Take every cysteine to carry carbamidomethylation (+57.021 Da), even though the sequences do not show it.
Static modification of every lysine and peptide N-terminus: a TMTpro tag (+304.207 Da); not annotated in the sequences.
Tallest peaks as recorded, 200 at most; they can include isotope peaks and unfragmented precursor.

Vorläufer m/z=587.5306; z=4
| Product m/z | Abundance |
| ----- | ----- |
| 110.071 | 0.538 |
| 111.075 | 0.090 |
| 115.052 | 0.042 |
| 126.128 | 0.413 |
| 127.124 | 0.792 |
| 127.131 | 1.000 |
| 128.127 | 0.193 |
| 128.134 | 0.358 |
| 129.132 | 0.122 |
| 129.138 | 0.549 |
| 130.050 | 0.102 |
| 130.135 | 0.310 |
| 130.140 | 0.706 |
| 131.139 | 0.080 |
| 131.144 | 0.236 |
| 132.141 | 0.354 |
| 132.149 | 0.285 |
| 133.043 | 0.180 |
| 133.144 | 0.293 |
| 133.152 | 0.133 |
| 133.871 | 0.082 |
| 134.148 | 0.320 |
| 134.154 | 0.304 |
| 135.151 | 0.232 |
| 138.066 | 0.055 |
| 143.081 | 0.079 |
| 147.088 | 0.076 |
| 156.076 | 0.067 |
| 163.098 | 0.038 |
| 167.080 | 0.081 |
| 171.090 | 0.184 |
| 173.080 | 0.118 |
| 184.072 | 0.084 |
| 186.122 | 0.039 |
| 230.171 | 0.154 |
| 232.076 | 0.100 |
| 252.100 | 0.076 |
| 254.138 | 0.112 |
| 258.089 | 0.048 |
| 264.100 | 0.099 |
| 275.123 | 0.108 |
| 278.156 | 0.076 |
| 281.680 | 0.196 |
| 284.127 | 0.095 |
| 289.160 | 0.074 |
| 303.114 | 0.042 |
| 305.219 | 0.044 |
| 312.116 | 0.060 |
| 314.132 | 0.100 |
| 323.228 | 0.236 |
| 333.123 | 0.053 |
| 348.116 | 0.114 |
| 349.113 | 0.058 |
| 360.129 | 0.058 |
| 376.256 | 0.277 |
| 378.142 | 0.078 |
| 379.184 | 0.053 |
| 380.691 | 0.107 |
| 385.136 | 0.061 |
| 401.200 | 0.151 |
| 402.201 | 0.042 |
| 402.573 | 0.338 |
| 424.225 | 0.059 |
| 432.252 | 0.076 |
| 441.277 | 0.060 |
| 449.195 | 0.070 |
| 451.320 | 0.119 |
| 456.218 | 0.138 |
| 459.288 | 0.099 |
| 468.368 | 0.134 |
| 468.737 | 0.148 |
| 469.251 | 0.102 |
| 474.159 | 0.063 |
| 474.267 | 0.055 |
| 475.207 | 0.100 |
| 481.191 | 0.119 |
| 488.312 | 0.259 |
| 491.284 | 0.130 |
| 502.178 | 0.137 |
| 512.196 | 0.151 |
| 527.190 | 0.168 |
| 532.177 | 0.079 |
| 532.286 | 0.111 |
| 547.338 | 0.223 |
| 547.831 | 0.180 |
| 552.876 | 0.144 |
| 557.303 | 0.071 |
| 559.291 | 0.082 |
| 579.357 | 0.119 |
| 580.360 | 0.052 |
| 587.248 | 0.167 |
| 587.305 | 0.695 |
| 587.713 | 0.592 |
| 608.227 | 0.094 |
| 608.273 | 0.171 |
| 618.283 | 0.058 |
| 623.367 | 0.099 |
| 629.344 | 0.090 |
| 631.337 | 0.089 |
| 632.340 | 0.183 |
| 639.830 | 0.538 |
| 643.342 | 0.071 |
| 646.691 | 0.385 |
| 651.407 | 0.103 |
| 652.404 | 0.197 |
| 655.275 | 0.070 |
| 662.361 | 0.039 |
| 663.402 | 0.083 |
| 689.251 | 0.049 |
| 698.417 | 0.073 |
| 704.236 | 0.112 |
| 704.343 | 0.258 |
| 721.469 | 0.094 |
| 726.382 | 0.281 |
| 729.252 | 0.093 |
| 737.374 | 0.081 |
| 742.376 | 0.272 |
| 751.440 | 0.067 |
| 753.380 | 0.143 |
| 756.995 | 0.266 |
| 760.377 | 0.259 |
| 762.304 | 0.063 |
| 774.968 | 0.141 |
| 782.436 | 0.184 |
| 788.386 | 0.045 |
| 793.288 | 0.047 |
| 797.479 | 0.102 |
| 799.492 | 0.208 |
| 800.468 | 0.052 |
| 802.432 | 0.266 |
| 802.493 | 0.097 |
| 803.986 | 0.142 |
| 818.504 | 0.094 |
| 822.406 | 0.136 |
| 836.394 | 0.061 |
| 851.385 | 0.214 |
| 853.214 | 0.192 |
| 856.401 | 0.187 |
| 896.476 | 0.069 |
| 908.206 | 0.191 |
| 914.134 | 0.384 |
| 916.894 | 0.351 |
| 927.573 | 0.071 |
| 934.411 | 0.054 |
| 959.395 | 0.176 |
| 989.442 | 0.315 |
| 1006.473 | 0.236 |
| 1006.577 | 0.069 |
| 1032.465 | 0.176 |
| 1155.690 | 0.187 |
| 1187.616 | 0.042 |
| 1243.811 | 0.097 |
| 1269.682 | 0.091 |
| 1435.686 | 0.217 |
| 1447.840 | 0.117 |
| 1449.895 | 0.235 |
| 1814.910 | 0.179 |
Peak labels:
y1+ 451.320
y3+ 651.407
y4+ 782.436
y5+ 896.476
b1+ 376.256
b2+ 491.284
b5+ 851.385
y2-H2O++ 281.680
y10-H2O++ 704.343
imm C(cam) 133.043
reporter 126.128
reporter 127.124
reporter 127.131
reporter 128.127
reporter 128.134
reporter 129.132
reporter 129.138
reporter 130.135
reporter 130.140
reporter 131.139
reporter 131.144
reporter 132.141
reporter 132.149
reporter 133.144
reporter 133.152
reporter 134.148
reporter 134.154
reporter 135.151
Hits:
- ADEACAPDTESNMAEK 90%
Modifications: only the fixed ones; Theoretical neutral mass: 2346.0965 Da; Mass error: -1.4 ppm; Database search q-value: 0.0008; Taxon: Homo sapiens; Stretches of unproven order: E3-C5, A6-S11, A14-E15

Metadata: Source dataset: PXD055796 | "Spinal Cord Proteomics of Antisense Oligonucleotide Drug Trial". Sample from Homo sapiens. Enzyme used for proteolysis: trypsin. MS/MS on Orbitrap Astral, fragmentation by HCD.